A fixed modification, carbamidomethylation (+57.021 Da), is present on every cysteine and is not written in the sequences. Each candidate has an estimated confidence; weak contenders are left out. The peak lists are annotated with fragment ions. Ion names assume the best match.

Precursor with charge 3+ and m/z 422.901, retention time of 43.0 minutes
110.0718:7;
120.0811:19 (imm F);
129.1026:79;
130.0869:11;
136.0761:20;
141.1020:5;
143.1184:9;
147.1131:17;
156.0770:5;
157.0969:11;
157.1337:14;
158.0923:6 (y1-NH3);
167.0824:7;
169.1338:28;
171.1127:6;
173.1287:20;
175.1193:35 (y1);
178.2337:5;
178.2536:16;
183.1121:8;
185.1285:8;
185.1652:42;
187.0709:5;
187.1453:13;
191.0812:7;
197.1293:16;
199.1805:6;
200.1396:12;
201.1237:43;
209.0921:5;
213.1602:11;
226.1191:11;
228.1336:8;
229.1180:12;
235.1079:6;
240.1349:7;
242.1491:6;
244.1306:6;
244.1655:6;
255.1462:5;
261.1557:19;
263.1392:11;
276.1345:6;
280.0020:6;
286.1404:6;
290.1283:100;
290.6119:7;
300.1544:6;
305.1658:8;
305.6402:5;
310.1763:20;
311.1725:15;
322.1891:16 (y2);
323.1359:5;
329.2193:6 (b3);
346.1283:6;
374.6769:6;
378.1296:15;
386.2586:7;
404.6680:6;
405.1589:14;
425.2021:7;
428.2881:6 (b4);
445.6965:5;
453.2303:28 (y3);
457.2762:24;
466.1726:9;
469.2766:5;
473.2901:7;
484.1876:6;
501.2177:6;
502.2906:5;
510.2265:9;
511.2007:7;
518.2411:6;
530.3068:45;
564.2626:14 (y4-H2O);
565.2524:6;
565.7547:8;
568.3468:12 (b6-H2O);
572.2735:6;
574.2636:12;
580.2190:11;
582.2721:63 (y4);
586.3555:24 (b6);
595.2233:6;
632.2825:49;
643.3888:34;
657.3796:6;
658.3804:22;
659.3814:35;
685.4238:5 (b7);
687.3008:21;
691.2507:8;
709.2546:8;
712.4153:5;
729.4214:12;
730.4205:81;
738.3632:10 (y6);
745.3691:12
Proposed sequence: KTVVTGVEMFR
Match confidence: 99%
Mods: none | Formula: C56H95N15O16S | Theoretical neutral mass: 1265.6802 Da | Share of listed intensity explained: 16% | Bond coverage: 8 of 10 | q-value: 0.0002 | Precursor neutral mass: 1265.681 Da | Order taken from the database: K1-V3

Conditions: Taxonomy: Moorella thermoacetica ATCC 39073. Digestion of the proteins employed trypsin. The instrument was Orbitrap Fusion Lumos, and the fragmentation method was HCD.